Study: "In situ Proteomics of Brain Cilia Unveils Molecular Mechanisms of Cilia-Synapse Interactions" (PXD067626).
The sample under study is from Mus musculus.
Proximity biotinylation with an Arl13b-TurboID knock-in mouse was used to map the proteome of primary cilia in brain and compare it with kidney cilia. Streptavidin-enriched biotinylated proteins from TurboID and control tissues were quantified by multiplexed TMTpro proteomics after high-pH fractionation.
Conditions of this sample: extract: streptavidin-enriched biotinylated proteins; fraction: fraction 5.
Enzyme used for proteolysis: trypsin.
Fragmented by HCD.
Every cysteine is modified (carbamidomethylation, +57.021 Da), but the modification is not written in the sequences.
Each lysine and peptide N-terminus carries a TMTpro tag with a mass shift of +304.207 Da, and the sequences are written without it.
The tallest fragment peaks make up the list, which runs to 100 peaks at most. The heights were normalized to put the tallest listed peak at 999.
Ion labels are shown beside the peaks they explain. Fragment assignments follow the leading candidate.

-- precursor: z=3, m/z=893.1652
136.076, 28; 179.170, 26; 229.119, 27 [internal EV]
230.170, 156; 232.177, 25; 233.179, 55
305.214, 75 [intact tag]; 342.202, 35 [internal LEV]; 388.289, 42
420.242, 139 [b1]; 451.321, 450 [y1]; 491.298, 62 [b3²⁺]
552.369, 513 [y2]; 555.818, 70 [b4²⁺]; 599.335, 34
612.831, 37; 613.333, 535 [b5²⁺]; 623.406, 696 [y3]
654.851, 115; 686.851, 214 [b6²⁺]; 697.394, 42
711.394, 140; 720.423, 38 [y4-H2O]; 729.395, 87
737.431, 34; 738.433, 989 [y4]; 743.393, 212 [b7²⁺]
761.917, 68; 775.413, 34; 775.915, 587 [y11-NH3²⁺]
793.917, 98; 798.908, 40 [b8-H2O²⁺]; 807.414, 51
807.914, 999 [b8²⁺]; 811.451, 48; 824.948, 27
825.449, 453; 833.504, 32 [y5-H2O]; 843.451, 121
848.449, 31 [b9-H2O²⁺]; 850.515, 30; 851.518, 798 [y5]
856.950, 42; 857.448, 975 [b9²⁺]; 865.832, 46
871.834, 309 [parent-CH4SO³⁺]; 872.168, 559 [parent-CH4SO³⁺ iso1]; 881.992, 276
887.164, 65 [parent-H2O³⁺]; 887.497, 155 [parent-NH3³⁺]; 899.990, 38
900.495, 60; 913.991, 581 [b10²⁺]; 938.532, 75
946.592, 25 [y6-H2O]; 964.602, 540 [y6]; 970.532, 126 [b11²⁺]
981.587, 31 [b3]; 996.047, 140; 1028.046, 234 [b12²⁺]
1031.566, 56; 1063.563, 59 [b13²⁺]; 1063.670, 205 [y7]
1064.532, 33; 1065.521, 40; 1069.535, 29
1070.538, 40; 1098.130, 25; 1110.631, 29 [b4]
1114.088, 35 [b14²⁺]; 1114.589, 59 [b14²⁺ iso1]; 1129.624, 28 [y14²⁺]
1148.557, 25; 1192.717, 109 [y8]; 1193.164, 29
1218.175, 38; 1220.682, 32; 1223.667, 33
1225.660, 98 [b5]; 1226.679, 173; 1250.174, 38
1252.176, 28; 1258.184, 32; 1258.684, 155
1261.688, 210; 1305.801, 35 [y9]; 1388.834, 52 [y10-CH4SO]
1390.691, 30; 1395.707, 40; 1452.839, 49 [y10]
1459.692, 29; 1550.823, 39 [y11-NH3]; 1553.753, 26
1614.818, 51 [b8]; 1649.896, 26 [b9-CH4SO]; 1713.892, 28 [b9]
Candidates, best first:
- DKEEDM(ox)LEVLLDATK, probability 99%
Modified residues: oxidation on M6 | Elemental formula: C98[13C]21H200N20[15N]6O39S | Theoretical neutral mass: 2676.4713 Da | Matched intensity: 76% | Cleavages seen: 13 of 14 | Source protein: Tenascin-R (Tnr, Q8BYI9) | Position in protein: 812-826 | Organism: Mus musculus | Measured neutral mass: 2676.474 Da | Order taken from the database: K2-E3